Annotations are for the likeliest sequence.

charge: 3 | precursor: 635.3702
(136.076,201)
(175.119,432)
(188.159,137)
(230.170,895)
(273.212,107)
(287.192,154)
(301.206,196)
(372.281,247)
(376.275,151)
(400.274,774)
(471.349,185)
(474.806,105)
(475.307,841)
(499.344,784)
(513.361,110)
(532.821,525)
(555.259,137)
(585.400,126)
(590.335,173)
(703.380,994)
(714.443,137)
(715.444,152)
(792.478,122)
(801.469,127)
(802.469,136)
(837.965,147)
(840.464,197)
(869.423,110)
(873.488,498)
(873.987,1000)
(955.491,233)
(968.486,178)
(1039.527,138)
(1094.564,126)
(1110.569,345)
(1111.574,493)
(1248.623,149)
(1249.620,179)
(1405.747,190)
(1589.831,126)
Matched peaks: y1 (376.275) | y4++ (475.307) | y5++ (532.821) | y6++ (590.335) | y8 (1405.747) | y8++ (703.380) | b1 (287.192) | b2 (400.274) | b3 (499.344) | b6 (840.464) | b7 (955.491) | a2 (372.281) | a3 (471.349) | whole tag (230.170)
Peptide matches:
#1 (+229.16)-GLVPEDDSK(+229.16)EK(+229.16) | 0.99
PTMs: a TMT 6/10/11-plex tag on the N-terminus, a TMT 6/10/11-plex tag on K9 and a TMT 6/10/11-plex tag on K11 | Elemental formula: C75[13C]12H145N16[15N]3O27 | Monoisotopic mass: 1903.0871 Da | Precursor mass error: +0.9 ppm | Explained intensity: 53% | Precursor neutral mass: 1903.089 Da | Residues the ladder does not order: P4-E5, S8-E10

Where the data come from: The sample was sourced from Gallus gallus. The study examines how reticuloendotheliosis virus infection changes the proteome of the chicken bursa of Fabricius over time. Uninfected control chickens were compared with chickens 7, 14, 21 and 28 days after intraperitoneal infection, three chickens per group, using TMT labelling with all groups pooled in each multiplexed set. Sample conditions: strain: specific-pathogen-free chicken; material: bursa of Fabricius; fraction: 5. Peptides were generated by digestion with trypsin. Fragment spectra were generated by HCD and measured on Q Exactive Plus.